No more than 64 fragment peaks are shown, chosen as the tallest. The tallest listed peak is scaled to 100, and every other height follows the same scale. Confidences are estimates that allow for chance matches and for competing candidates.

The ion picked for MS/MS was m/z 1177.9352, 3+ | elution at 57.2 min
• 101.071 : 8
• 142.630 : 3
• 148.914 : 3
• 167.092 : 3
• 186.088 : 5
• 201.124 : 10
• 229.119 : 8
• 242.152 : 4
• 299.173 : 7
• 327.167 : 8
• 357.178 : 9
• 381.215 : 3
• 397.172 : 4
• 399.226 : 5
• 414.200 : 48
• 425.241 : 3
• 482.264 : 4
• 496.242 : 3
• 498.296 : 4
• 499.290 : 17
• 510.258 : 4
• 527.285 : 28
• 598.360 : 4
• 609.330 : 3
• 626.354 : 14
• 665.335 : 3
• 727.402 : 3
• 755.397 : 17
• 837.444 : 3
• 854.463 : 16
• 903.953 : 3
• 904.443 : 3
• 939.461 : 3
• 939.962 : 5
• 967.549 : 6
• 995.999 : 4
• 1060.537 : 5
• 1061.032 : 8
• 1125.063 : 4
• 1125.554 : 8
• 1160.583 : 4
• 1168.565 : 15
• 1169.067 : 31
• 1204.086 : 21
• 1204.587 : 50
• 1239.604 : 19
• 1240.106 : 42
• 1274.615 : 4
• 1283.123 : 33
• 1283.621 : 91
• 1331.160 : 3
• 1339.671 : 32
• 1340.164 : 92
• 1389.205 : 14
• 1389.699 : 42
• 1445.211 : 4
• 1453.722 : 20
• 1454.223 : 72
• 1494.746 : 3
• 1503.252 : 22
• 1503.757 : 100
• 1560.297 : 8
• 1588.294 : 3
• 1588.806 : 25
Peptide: DLQGIVEVISAASEELAAQIEQ(deam)ASRGAEFQSQR (about even, 45%); else DLQGIVEVISAASEELAAQ(deam)IEQASRGAEFQSQR (about even, 40%)
Source protein: Methyl-accepting chemotaxis protein (DVU_1857, Q72AY3)
Position in protein: 416-448
Taxon: Nitratidesulfovibrio vulgaris
Marked peaks for the leading candidate: y(5) 665.335, y(16) 2+ 903.953, y(17) 2+ 939.461, y(18) 2+ 995.999, y(19) 2+ 1060.537, y(20) 2+ 1125.063, y(21) 2+ 1168.565, y(22) 2+ 1204.086, y(23) 2+ 1239.604, y(24) 2+ 1283.123, y(25) 2+ 1339.671, y(26) 2+ 1389.205, y(27) 2+ 1453.722, y(28) 2+ 1503.252, y(30) 2+ 1588.294, b(2) 229.119, b(3) 357.178, b(4) 414.200, b(5) 527.285, b(6) 626.354, b(7) 755.397, b(8) 854.463, b(9) 967.549, y(8)-H2O 904.443, y(24)-NH3 2+ 1274.615, y(25)-NH3 2+ 1331.160, y(27)-NH3 2+ 1445.211, y(28)-NH3 2+ 1494.746, b(4)-NH3 397.172, b(5)-NH3 510.258, b(6)-NH3 609.330, b(8)-NH3 837.444, a(2) 201.124, a(5) 499.290, a(6) 598.360, a(7) 727.402, LQG internal 299.173, GIVE internal 399.226, Imm-Q 101.071, y(17) 2+ isotope 939.962, y(19) 2+ isotope 1061.032, y(21) 2+ isotope 1169.067, y(22) 2+ isotope 1204.587, y(23) 2+ isotope 1240.106, y(24) 2+ isotope 1283.621, y(25) 2+ isotope 1340.164, y(26) 2+ isotope 1389.699

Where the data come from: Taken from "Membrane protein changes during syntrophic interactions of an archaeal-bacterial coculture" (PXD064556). Species listed for the study: Nitratidesulfovibrio vulgaris str. Hildenborough and Methanococcus maripaludis S2. The sample: material: whole cells; medium: CCMA medium, anaerobic, 37 °C; time: stationary phase. Peptides were generated by digestion with trypsin. The mass spectrometer used was Orbitrap Exploris 480, with HCD as the fragmentation method.